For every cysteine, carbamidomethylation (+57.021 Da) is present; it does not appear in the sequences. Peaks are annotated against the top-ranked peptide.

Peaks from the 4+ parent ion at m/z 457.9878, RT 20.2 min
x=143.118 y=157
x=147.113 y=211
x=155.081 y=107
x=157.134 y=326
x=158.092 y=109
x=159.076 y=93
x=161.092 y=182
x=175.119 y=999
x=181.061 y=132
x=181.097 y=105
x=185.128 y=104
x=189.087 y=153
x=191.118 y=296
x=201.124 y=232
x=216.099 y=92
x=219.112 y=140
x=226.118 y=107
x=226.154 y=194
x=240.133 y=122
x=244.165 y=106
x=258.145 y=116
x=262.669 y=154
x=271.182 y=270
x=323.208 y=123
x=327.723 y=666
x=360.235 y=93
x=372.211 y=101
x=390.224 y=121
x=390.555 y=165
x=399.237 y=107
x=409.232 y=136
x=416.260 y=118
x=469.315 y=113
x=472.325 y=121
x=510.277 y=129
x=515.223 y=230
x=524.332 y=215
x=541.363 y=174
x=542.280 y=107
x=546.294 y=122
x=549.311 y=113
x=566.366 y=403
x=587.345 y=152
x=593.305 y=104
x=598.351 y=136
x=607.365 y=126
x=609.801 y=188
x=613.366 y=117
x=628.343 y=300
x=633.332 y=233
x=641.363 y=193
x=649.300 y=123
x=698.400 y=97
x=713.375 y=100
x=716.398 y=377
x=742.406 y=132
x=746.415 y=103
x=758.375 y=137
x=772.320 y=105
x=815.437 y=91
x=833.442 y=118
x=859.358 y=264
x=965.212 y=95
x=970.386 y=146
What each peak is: y1 = 175.119, y4 = 541.363, y4^2 = 271.182, y5^2 = 327.723, y9^3 = 390.224, y12^2 = 713.375, b2 = 189.087, y1-NH3 = 158.092, y4-NH3 = 524.332, y4-NH3^2 = 262.669, y10-H2O^2 = 633.332, a2 = 161.092, DDRQ internal = 515.223, y9^3 M+1 = 390.555
Best hit: TSQSAADDRQDIPIRR, probability 90%
Modifications: none | Elemental formula: C73H125N27O28 | Monoisotopic mass: 1827.9187 Da | Matched intensity: 33% | Cleavages seen: 6 of 15 | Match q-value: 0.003 | Order not shown by the fragments: T1-S2, Q3-S4, A5-D7, D8-D11, P13-R15

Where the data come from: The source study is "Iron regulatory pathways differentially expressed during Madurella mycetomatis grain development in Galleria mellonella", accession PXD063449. Sample from Madurella mycetomatis. Sample details: strain: MM55; material: mycelia; treatment: iron limitation; time: 7 days; medium: iron-deplete yeast nitrogen base with glucose and glutamine, pH 6.5; extract: SDS lysate, FASP tryptic digest. Digestion protease: trypsin. Instrument = Q Exactive; fragmentation = HCD.